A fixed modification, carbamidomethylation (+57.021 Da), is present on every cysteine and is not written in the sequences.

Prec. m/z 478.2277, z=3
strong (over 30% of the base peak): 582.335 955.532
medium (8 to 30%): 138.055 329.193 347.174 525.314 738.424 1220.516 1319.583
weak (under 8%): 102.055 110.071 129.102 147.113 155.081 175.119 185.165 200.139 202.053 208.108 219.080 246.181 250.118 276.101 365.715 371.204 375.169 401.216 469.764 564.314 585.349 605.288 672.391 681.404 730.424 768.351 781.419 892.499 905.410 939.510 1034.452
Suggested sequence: IVGEEHYETAQ(deam)R
Probability: 0.95
Mods: deamidation on Q11; Matched intensity: 17%; Backbone bonds with an ion: 7 of 11; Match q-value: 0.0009; Precursor neutral mass: 1431.661 Da
Labelled peaks: 1220.516: y10; 1319.583: y11; 185.165: a2; 768.351: y6; 905.410: y7; 175.119: y1; 110.071: imm. H; 605.288: y5; 1034.452: y8; 102.055: imm. E

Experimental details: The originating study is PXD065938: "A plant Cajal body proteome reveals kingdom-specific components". Sampled organism(s): Nicotiana benthamiana. Sample conditions: material: leaf nuclear fractions and isolated Cajal bodies; extract: fluorescence-activated sorted nuclei and particles, crosslink reversed; method: label-free, Orbitrap Exploris 480, top20 HCD; pooled peak list. Protease for the digest: trypsin. Fragment peaks have been charge-reduced to 1+ wherever their charge could be determined.